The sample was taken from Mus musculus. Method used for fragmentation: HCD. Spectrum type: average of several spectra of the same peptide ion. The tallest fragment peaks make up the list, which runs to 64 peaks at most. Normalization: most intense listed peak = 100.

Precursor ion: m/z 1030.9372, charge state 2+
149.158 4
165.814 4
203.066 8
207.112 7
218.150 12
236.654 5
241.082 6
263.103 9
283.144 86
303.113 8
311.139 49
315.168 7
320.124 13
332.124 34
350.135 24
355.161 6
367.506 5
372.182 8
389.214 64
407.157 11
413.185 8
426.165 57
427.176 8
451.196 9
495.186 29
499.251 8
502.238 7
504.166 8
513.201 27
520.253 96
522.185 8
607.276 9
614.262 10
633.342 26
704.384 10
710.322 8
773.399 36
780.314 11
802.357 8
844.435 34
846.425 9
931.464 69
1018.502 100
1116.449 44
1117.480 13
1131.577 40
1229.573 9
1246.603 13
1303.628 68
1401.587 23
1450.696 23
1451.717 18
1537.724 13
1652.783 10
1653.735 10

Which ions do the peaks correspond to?
y2 (218.15), y4 (389.21), y5 (520.25), y6 (633.34), y7 (704.38), y11 (1116.45), y12 (1229.57), y14 (1401.59), b2 (311.14), b3 (426.17), b4 (513.20), y3-NH3 (315.17), y4-NH3 (372.18), y8-H3PO4 (773.40), y9-H3PO4 (844.44), y10-H3PO4 (931.46), y11-H3PO4 (1018.50), y12-H3PO4 (1131.58), y13-H3PO4 (1246.60), y14-H3PO4 (1303.63), y15-H3PO4 (1450.70), y16-H3PO4 (1537.72), y17-H3PO4 (1652.78), b4-H2O (495.19), a2 (283.14), internal DS (203.07), internal FD (263.10), internal MGN (303.11), internal FGD (320.12), internal FDS-H2O (332.12), internal FDS (350.14), internal DSFG (407.16), b3 isotope (427.18), y15-H3PO4 isotope (1451.72)

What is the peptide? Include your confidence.
YFDSFGDLSSAS[Phospho]AIMGNAK
Confidence in the match: secure, 98%

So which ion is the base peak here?
m/z 1018.502 is labelled y11-H3PO4, which refers to the last 11 residues (SSASAIMGNAK), charge 1+ after loss of phosphoric acid.

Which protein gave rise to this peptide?
Hemoglobin subunit beta-1 (Hbb-b1, P02088), residues 42 to 60.